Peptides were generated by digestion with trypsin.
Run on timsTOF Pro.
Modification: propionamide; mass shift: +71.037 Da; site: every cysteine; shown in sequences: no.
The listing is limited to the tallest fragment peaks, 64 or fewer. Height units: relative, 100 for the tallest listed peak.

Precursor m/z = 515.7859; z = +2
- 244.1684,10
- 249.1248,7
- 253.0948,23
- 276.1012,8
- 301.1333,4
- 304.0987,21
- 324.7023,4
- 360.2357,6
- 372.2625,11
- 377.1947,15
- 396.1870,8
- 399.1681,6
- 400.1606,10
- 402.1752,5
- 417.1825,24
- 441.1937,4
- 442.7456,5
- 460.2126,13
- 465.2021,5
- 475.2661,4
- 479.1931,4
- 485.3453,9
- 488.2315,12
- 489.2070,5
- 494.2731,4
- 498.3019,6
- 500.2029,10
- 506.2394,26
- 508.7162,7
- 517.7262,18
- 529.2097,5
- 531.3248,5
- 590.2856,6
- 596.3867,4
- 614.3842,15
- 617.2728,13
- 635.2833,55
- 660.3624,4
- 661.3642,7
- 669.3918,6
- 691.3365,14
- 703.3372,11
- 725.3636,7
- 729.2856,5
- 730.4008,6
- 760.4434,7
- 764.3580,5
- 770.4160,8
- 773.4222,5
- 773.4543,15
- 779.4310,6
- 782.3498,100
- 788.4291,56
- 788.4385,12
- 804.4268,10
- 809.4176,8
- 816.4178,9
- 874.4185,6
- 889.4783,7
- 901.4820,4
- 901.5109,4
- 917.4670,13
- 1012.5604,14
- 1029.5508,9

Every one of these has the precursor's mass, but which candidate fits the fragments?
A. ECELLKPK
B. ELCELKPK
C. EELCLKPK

It's B: ELCELKPK.

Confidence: almost certain
Assigned peaks: y2 (244.1684), y3 (372.2625), b3-H2O (399.1681), b3 (417.1825), y7-NH3++ (442.7456), y4 (485.3453), y5-H2O (596.3867), y5 (614.3842), y6-H2O (770.4160), y6 (788.4291), y7 (901.5109)